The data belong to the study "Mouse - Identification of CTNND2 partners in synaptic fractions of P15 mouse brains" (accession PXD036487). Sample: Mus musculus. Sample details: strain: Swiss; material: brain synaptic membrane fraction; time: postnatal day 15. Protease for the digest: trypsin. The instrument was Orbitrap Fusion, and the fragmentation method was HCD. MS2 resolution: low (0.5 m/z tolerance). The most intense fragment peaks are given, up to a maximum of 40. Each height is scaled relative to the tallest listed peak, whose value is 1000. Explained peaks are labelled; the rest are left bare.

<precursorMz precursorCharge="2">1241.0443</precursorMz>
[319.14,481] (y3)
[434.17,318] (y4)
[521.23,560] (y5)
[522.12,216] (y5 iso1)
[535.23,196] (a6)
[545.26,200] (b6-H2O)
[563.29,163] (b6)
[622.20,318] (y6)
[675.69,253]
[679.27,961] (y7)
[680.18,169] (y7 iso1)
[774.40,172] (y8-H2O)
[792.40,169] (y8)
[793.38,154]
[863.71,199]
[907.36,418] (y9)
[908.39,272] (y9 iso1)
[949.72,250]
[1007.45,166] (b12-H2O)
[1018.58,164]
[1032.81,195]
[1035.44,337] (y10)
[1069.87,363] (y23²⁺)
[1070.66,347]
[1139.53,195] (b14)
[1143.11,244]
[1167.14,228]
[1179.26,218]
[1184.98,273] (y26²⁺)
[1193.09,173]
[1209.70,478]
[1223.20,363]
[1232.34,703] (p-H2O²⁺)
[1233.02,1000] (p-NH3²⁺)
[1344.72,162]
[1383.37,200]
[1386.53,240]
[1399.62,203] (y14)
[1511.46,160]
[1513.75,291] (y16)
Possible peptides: {"IGTAGYSSGSSGGGSGYQDLGTSDSGR": "99%"}
Precursor mass error: +2.1 ppm | Backbone bonds with an ion: 14 of 26 | Protein's organism: Mus musculus | Precursor neutral mass: 2480.074 Da